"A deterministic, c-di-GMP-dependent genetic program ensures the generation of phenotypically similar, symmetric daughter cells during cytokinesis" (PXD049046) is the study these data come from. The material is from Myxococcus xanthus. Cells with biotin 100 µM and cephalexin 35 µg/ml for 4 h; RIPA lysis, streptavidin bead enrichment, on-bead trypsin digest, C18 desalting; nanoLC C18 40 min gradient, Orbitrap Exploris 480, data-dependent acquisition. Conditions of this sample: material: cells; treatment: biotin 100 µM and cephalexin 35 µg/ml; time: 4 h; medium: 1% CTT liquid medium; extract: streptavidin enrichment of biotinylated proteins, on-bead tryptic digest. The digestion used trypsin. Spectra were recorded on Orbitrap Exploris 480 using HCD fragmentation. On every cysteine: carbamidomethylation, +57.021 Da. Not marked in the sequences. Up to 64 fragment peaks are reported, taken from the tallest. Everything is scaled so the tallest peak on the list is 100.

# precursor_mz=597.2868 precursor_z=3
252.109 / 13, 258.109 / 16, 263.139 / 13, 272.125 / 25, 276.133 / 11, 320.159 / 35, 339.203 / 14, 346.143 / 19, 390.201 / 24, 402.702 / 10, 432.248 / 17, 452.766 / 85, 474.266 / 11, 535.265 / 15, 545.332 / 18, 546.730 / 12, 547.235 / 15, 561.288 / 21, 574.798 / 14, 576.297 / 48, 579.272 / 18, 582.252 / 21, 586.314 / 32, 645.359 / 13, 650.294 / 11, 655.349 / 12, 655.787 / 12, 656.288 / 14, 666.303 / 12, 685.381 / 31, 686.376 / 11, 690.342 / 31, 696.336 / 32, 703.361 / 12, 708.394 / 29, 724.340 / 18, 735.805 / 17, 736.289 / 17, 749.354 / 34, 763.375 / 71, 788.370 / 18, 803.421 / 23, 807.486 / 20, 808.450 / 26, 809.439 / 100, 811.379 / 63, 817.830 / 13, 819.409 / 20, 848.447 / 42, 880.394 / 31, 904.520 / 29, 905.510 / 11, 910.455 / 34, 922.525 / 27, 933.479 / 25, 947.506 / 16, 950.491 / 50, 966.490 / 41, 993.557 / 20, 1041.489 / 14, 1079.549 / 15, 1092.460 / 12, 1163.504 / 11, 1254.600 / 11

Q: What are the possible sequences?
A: DVSPHNVMVSYEGEVK
Confidence in the match: 99%

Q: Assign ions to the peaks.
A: y4 = 432.248, y5 = 561.288, y6 = 724.340, y7 = 811.379, y8 = 910.455, y9 = 1041.489, y11 = 1254.600, y12^2+ = 696.336, y14^2+ = 788.370, b6 = 650.294, b7 = 749.354, b8 = 880.394